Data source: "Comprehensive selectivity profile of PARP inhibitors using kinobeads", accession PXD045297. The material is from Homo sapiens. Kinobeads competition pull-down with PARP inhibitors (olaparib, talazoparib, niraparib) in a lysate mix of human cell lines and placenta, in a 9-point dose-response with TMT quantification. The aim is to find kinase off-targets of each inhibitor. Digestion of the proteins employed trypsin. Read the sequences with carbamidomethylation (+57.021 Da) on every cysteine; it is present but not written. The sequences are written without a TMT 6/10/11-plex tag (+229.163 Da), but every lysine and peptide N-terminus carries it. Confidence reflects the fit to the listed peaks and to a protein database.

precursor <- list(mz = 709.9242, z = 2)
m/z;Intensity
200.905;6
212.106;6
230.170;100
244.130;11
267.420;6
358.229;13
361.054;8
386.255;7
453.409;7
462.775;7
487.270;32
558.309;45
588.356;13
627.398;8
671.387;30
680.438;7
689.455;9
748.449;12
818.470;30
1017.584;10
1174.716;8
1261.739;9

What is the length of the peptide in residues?
Residue count: 8.

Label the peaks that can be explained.
244.130	y(2)
748.449	y(4)
358.229	b(1)
487.270	b(2)
558.309	b(3)
671.387	b(4)
818.470	b(5)
588.356	b(6)^2+
689.455	int(ALFK)
230.170	tag ion

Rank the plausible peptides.
1) QEALFKPQ | very strong

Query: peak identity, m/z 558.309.
You are looking at b(3) at m/z 558.309, which corresponds to the first 3 residues (QEA), charge 1+.

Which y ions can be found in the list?
y2 and y4.

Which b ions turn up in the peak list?
b1, b2, b3, b4, b5 and b6.